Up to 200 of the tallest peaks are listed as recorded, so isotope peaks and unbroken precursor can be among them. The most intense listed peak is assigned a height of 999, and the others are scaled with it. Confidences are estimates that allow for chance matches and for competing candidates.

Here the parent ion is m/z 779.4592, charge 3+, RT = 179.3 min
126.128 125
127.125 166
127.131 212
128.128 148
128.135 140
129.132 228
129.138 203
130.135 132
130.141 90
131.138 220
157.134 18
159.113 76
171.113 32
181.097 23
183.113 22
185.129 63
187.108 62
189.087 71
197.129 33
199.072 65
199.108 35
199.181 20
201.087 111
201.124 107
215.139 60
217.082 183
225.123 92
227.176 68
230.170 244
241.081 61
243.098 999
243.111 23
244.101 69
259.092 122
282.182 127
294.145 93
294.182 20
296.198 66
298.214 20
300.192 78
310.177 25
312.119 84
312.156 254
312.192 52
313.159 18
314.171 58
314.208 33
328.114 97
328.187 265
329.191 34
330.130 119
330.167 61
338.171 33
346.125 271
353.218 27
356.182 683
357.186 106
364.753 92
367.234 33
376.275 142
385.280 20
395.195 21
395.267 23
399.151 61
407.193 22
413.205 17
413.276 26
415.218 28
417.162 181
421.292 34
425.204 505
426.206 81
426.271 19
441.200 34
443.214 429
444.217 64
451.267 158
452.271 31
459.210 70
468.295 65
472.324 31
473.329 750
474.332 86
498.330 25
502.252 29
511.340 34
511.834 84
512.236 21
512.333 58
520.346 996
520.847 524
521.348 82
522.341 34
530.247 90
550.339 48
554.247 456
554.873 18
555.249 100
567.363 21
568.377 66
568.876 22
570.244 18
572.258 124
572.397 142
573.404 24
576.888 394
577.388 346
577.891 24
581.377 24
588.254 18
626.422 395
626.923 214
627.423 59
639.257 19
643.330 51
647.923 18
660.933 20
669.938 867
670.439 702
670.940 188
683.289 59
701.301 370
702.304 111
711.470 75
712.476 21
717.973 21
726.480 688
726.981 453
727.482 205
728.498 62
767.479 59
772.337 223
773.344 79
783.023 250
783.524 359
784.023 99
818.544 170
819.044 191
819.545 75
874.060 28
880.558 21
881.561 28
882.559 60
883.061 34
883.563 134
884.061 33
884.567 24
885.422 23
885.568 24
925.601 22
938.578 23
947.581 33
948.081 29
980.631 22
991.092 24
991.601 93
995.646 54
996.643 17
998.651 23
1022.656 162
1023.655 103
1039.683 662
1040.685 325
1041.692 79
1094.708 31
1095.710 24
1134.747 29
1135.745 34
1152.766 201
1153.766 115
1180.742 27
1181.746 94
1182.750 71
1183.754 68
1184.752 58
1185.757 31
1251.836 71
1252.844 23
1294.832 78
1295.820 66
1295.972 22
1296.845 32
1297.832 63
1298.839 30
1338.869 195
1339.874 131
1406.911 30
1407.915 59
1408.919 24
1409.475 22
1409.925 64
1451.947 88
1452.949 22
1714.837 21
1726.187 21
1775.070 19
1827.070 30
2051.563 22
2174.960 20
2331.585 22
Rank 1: [Acetyl]-AELSEEALLSVLPTIRVPK[TMT6plex]
Match confidence: high
Alternative assignments: n/a
Chemical formula: C103[13C]4H183N24[15N]O32
Theoretical neutral mass: 2335.3566 Da
Error: -0.3 ppm
Matched intensity: 88%
Bonds covered: 16 of 18
Protein: Ubiquitin carboxyl-terminal hydrolase 5 (USP5, P45974)
Location: 2-20
Organism: Homo sapiens
Residues whose order the peaks leave open: A1-E2, P13-T14
Annotation: y_1 = 376.275; y_2 = 473.329; y_3 = 572.397; y_4 = 728.498; y_4^2+ = 364.753; y_5^2+ = 421.292; y_7 = 1039.683; y_7^2+ = 520.346; y_8 = 1152.766; y_8^2+ = 576.888; y_9 = 1251.836; y_9^2+ = 626.422; y_10 = 1338.869; y_10^2+ = 669.938; y_11 = 1451.947; y_11^2+ = 726.480; y_12^2+ = 783.023; y_13^2+ = 818.544; y_15^2+ = 947.581; y_16^2+ = 991.092; b_2 = 243.098; b_3 = 356.182; b_4 = 443.214; b_5 = 572.258; b_6 = 701.301; b_7 = 772.337; b_8 = 885.422; y_4-NH3 = 711.470; y_6-NH3 = 925.601; y_7-NH3 = 1022.656; y_7-H2O^2+ = 511.340; y_7-NH3^2+ = 511.834; y_8-H2O = 1134.747; y_8-NH3 = 1135.745; y_8-NH3^2+ = 568.377; y_10-H2O^2+ = 660.933; y_11-NH3^2+ = 717.973; y_14-H2O^2+ = 874.060; y_15-H2O^2+ = 938.578; b_3-H2O = 338.171; b_4-H2O = 425.204; b_5-H2O = 554.247; b_6-H2O = 683.289; a_3 = 328.187; a_4 = 415.218; int AL-CO = 157.134; int SV-CO = 159.113; int PT-CO = 171.113; int PT-H2O = 181.097; int LS-H2O = 183.113; int AL = 185.129; int SV = 187.108; int SE-CO = 189.087; int VP = 197.129; int SE-H2O = 199.072; int PT = 199.108; int LL-CO = 199.181; int EA = 201.087; int LS = 201.124; int TI = 215.139; int SE = 217.082; int LL = 227.176; int EE-H2O = 241.081; int EE = 259.092; int LSV-H2O = 282.182; int LPT-H2O = 294.182; int LLS-H2O = 296.198; int ALL = 298.214; int LSV = 300.192; int EEA-H2O = 312.119; int ELS-H2O = 312.156; int LPT = 312.192; int EAL = 314.171; int LLS = 314.208; int SEE-H2O = 328.114; int EEA = 330.130; int ELS = 330.167; int SEE = 346.125; int LLSV = 413.276; int SEEA = 417.162; int ELSE = 459.210; int PTIR = 468.295; int PTIRV = 567.363; intact tag = 230.170; reporter ion = 126.128; reporter ion = 127.125; reporter ion = 127.131; reporter ion = 128.128; reporter ion = 128.135; reporter ion = 129.132; reporter ion = 129.138; reporter ion = 130.135; reporter ion = 130.141; reporter ion = 131.138; b_2 M+1 = 244.101; int ELS-H2O M+1 = 313.159; a_3 M+1 = 329.191; b_3 M+1 = 357.186; b_4-H2O M+1 = 426.206; b_4 M+1 = 444.217; y_2 M+1 = 474.332; y_7-NH3^2+ M+1 = 512.333; y_7^2+ M+1 = 520.847; y_7^2+ M+2 = 521.348; b_5-H2O M+1 = 555.249; y_8-NH3^2+ M+1 = 568.876; y_3 M+1 = 573.404; y_8^2+ M+1 = 577.388; y_8^2+ M+2 = 577.891; y_9^2+ M+1 = 626.923; y_9^2+ M+2 = 627.423; y_10^2+ M+1 = 670.439; y_10^2+ M+2 = 670.940; b_6 M+1 = 702.304; y_4-NH3 M+1 = 712.476; y_11^2+ M+1 = 726.981; y_11^2+ M+2 = 727.482; b_7 M+1 = 773.344; y_12^2+ M+1 = 783.524; y_12^2+ M+2 = 784.023; y_13^2+ M+1 = 819.044; y_13^2+ M+2 = 819.545; y_15^2+ M+1 = 948.081; y_7-NH3 M+1 = 1023.655; y_7 M+1 = 1040.685; y_7 M+2 = 1041.692; y_8 M+1 = 1153.766; y_9 M+1 = 1252.844; y_10 M+1 = 1339.874; y_11 M+1 = 1452.949

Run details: Sample: Homo sapiens. Sample details: material: lung tissue; clinical group: never-smoker lung adenocarcinoma without EGFR or ALK alteration; extract: tryptic peptides, high-pH reversed-phase fraction, global proteome; fraction: 3. enzyme=trypsin. Fragment spectra were generated by HCD and measured on Q Exactive.